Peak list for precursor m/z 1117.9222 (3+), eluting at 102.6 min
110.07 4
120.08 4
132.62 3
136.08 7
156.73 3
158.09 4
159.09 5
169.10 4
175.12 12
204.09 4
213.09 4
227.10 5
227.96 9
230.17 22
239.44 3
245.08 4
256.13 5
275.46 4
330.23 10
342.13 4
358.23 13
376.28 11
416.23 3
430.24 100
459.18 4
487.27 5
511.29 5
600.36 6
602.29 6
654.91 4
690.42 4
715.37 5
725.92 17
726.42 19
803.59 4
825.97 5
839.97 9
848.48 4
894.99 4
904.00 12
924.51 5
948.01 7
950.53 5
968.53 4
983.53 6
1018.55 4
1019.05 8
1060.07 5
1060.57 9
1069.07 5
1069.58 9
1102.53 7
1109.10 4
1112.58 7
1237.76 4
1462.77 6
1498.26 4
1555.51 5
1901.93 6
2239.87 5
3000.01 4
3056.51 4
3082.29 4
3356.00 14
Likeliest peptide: (+229.16)-QLEGQRPLLADVEQSAATLC(+57.02)NILGDPASR [0.90]
Theoretical neutral mass: 3350.7455 Da
Error: -0.2 ppm
Explained intensity: 63%
Bonds covered: 12 of 28
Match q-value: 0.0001
Protein match: Short stop, isoform H (shot, A1Z9J3)
Residues: 5947-5975
Protein's organism: Drosophila melanogaster
Order not fixed by the main ion series: L2-E3, G4-D11, V12-E13, S15-A17, C20-I22, G24-D25, P26-S28
Labelled peaks:
158.09 y1-NH3
169.10 PA internal
175.12 y1
213.09 DP internal
230.17 intact tag
256.13 PAS internal
330.23 a1
358.23 b1
430.24 y4
511.29 b7-NH3^2
600.36 b3
602.29 y6
715.37 y7
725.92 b11^2
726.42 b11^2+i
839.97 b13^2
894.99 b14-H2O^2
904.00 b14^2
924.51 b6-NH3
1018.55 b17^2
1019.05 b17^2+i
1060.07 b18-H2O^2
1060.57 b18-NH3^2
1069.07 b18^2
1069.58 b18^2+i
1102.53 y10
1901.93 y18

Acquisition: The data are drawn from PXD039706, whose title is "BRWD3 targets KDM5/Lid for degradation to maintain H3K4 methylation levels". Taxonomy: Drosophila melanogaster. Sample conditions: material: embryos; time: 18-24 h after egg laying; extract: anti-HA immunoprecipitation; mixed conditions: BRWD3-HA IP and Oregon-R control IP, 3 replicates each. Digest: trypsin. Mass spectrometer Orbitrap Fusion, fragmentation HCD.